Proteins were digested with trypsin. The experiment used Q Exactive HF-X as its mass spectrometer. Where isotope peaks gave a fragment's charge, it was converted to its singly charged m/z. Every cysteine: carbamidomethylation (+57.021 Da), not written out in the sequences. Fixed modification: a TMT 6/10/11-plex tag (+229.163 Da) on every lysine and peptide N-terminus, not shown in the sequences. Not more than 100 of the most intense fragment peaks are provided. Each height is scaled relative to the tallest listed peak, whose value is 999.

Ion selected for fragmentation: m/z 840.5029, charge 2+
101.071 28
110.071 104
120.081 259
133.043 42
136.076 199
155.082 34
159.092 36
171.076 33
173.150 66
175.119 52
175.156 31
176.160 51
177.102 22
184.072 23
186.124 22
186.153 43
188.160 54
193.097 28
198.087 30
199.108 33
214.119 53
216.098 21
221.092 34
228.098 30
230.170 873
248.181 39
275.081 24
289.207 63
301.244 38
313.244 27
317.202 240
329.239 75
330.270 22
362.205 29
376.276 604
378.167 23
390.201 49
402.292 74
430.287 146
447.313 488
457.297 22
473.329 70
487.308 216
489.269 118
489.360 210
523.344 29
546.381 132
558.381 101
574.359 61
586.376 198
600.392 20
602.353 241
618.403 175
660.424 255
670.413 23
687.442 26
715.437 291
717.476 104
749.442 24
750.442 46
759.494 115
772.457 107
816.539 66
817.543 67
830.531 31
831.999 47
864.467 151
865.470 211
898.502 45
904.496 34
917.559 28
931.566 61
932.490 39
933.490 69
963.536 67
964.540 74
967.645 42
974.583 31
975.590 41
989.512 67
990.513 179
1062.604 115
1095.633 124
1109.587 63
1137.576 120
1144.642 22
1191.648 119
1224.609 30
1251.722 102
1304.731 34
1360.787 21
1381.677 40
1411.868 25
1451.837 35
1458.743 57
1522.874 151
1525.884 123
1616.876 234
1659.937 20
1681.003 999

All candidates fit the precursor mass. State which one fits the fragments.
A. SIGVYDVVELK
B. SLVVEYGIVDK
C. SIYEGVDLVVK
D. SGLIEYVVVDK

A

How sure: 0.99
Assigned peaks: 136.076 (imm(Y)), 230.170 (cleaved tag), 289.207 (a1), 317.202 (b1), 376.276 (y1), 378.167 (int. VYD), 402.292 (a2), 430.287 (b2), 487.308 (b3), 489.360 (y2), 558.381 (a4), 586.376 (b4), 600.392 (y3-18), 618.403 (y3), 717.476 (y4), 749.442 (b5), 816.539 (y5), 817.543 (y5 M+1), 864.467 (b6), 931.566 (y6), 963.536 (b7), 964.540 (b7 M+1), 1062.604 (b8), 1191.648 (b9), 1304.731 (b10)